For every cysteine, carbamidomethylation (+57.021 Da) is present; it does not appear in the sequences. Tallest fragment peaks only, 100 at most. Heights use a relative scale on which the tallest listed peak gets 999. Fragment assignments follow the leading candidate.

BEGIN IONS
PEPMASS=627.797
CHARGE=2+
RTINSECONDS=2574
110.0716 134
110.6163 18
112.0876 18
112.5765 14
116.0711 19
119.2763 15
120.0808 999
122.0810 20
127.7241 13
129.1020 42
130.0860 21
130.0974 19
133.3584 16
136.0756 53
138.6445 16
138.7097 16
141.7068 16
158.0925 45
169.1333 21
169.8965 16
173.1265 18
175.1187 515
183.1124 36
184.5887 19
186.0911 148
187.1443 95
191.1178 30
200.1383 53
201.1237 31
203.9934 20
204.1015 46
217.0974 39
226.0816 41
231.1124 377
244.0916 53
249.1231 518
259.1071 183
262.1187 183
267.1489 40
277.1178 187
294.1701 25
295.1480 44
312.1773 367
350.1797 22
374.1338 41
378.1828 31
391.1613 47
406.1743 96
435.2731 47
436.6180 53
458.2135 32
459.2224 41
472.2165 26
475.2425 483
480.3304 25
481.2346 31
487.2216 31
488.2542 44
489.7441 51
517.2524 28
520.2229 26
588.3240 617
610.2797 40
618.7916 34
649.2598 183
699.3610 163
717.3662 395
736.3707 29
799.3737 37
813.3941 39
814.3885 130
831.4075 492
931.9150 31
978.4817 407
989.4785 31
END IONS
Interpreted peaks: y1 +R at 175.1187, y2 +H at 312.1773, y3 +Y at 475.2425, y4 +L at 588.3240, y5 +E at 717.3662, y6 +N at 831.4075, y7 +F at 978.4817, y7²⁺ at 489.7441, b2 +EF at 277.1178, y1-NH3 at 158.0925, y2-NH3 at 295.1480, y3-NH3 at 458.2135, y5-H2O at 699.3610, y5-H2O²⁺ at 350.1797, y6-H2O at 813.3941, y6-NH3 at 814.3885, b2-H2O at 259.1071, b3-H2O at 406.1743, b4-H2O at 520.2229, b5-H2O at 649.2598, a2 at 249.1231, prec-H2O²⁺ at 618.7916, int NE-H2O at 226.0816, int NE at 244.0916, int FN at 262.1187, int FNE at 391.1613, H immonium at 110.0716, R-NH3 immonium at 112.0876, F immonium at 120.0808, Y immonium at 136.0756
Interpretation: EFFNELYHR, probability 99%
Elemental formula: C59H79N15O16
Calculated mass: 1253.5829 Da
Share of listed intensity explained: 78%
Bond coverage: 7 of 8
Source protein: DnaJ homolog subfamily C member 13 (DNAJC13, O75165)
Position in protein: 852-860
Observed mass: 1253.579 Da
Order taken from the database: E1-F2

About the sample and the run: Sample source (organism): Homo sapiens. Fragmentation was done with HCD.